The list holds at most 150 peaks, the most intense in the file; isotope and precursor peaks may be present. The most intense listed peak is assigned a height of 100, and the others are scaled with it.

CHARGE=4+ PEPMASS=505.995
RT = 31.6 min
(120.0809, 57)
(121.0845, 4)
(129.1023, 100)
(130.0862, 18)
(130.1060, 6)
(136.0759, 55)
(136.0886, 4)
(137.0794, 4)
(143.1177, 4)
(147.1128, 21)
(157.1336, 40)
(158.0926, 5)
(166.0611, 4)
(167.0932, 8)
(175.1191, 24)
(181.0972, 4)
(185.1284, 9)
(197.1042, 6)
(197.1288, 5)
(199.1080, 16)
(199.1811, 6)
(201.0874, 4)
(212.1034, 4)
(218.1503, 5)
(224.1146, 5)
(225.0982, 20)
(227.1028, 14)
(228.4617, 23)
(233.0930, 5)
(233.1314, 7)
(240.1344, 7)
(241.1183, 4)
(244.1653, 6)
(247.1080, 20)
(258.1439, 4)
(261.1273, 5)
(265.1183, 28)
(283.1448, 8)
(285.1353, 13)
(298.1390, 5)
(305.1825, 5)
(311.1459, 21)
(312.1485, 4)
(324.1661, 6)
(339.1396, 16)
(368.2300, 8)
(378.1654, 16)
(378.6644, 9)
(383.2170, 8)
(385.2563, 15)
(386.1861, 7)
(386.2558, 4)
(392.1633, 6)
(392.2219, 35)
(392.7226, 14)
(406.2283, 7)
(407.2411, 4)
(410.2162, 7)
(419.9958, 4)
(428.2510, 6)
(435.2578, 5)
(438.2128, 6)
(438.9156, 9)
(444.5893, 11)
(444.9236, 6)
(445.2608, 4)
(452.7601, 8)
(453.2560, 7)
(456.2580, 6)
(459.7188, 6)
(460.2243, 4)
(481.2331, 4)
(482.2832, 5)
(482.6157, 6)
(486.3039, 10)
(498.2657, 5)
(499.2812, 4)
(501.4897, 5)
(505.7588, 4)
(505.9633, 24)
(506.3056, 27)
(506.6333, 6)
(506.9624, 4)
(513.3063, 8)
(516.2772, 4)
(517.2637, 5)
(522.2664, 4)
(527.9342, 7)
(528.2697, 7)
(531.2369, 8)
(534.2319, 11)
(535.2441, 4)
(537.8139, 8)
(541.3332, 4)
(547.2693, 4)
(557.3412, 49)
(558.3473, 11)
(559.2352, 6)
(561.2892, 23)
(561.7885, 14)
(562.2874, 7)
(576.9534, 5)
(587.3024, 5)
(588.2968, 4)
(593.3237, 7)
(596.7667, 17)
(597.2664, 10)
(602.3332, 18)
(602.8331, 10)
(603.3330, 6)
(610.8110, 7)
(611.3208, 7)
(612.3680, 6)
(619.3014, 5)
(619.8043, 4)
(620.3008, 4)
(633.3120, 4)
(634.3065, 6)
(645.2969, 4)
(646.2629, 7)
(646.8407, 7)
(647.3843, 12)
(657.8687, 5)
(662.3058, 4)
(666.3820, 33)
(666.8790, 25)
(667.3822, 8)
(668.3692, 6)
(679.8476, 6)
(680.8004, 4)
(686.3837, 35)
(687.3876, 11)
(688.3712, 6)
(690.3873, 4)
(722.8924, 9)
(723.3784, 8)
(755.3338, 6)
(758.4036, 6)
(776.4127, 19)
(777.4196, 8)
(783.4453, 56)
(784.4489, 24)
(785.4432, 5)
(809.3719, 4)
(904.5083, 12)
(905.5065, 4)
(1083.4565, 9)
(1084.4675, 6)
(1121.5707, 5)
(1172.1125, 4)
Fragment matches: 175.1191 y1 | 385.2563 y3 | 486.3039 y4 | 557.3412 y5 | 686.3837 y6 | 392.2219 y7(2+) | 1121.5707 y11 | 561.2892 y11(2+) | 527.9342 y15(3+) | 576.9534 y16(3+) | 158.0926 y1-NH3 | 368.2300 y3-NH3 | 668.3692 y6-H2O | 383.2170 y7-H2O(2+) | 559.2352 b4-H2O | 646.2629 b5-H2O | 392.1633 b6-H2O(2+) | 1083.4565 b10-H2O | 265.1183 a2 | 501.4897 precursor-H2O(4+) | 298.1390 PEA internal | 324.1661 SHV internal | 339.1396 SGGH internal | 120.0809 immonium F | 136.0759 immonium Y | 121.0845 immonium F M+1 | 137.0794 immonium Y M+1 | 386.2558 y3 M+1 | 392.7226 y7(2+) M+1 | 528.2697 y15(3+) M+1 | 558.3473 y5 M+1 | 561.7885 y11(2+) M+1 | 562.2874 y11(2+) M+2 | 687.3876 y6 M+1 | 1084.4675 b10-H2O M+1
Candidate peptides:
#1 EYFHSHVSGGHPEATPLR - 0.99
Elemental formula: C90H129N27O27 | Intensity explained: 32% | Backbone bonds with an ion: 9 of 17 | Source protein: 3'-5' exoribonuclease HELZ2 (HELZ2, Q9BYK8) | Taxon: Homo sapiens | Order not shown by the fragments: E1-Y2, H4-V7, S8-H11, P16-L17
Apparently also in the isolation window: ALKEAVKEIQTSAK [z=3] - 147.1128 y1 | 185.1284 b2 | 218.1503 y2 | 305.1825 y3 | 406.2283 y4 | 513.3063 b5 | 612.3680 b6 | 776.4127 y7 | 904.5083 y8

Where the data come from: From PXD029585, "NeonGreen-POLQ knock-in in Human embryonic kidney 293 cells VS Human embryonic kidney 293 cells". Source species: Homo sapiens. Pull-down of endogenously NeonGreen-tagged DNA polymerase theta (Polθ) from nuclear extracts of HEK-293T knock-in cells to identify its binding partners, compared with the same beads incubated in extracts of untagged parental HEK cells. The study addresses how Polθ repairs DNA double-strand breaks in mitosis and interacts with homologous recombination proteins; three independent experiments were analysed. Sample conditions: strain: HEK-293T; material: nuclear extract; extract: mNeonGreen-Trap immunoprecipitation. Digestion: trypsin. Note that the data were acquired on Orbitrap Exploris 480 with HCD fragmentation.